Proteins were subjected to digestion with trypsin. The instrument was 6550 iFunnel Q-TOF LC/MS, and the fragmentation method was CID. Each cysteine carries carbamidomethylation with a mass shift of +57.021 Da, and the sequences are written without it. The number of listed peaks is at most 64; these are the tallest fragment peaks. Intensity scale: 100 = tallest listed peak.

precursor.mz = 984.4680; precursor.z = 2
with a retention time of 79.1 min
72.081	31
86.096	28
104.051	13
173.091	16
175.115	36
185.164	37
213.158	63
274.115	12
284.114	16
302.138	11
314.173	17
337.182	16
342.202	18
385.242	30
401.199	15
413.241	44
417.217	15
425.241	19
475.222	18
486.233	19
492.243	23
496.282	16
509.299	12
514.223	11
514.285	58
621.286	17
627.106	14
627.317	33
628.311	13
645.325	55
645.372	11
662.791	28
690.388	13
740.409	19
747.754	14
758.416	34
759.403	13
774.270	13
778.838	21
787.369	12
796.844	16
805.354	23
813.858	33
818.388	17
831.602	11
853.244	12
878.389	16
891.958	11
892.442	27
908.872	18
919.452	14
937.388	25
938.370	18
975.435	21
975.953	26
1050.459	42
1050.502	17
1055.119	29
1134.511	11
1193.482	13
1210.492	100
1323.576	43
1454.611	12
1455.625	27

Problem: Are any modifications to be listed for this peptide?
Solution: No, none to report.

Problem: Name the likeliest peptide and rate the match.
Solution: VLEATMICIDNSEWMR
Conf.: 90%

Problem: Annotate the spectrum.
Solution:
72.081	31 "Imm-V"
86.096	28 "Imm-L/I"
104.051	13 "Imm-M"
173.091	16 "int(AT)"
175.115	36 "unassigned"
185.164	37 "a2"
213.158	63 "b2"
274.115	12 "unassigned"
284.114	16 "unassigned"
302.138	11 "unassigned"
314.173	17 "int(LEA)"
337.182	16 "unassigned"
342.202	18 "b3"
385.242	30 "a4"
401.199	15 "unassigned"
413.241	44 "b4"
417.217	15 "int(ATMI)"
425.241	19 "unassigned"
475.222	18 "y3-NH3"
486.233	19 "unassigned"
492.243	23 "y3"
496.282	16 "b5-H2O"
509.299	12 "unassigned"
514.223	11 "unassigned"
514.285	58 "b5"
621.286	17 "y4"
627.106	14 "unassigned"
627.317	33 "b6-H2O"
628.311	13 "unassigned"
645.325	55 "b6"
645.372	11 "unassigned"
662.791	28 "unassigned"
690.388	13 "unassigned"
740.409	19 "b7-H2O"
747.754	14 "unassigned"
758.416	34 "b7"
759.403	13 "unassigned"
774.270	13 "unassigned"
778.838	21 "unassigned"
787.369	12 "unassigned"
796.844	16 "unassigned"
805.354	23 "y13-NH3^2"
813.858	33 "y13^2"
818.388	17 "unassigned"
831.602	11 "unassigned"
853.244	12 "unassigned"
878.389	16 "y14^2"
891.958	11 "unassigned"
892.442	27 "unassigned"
908.872	18 "unassigned"
919.452	14 "unassigned"
937.388	25 "y7"
938.370	18 "unassigned"
975.435	21 "p-H2O^2"
975.953	26 "p-NH3^2"
1050.459	42 "y8"
1050.502	17 "unassigned"
1055.119	29 "unassigned"
1134.511	11 "unassigned"
1193.482	13 "y9-NH3"
1210.492	100 "y9"
1323.576	43 "y10"
1454.611	12 "y11"
1455.625	27 "unassigned"

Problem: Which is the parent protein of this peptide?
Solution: 26S proteasome non-ATPase regulatory subunit 4 homolog (L484_026664, W9T0R3, Morus notabilis), residues 2 to 17.

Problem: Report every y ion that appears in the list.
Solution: y3, y4, y7, y8, y9, y10, y11, y13 and y14.

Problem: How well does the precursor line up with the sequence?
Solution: The calculated m/z comes out at 984.4548, for an error of +13.4 ppm.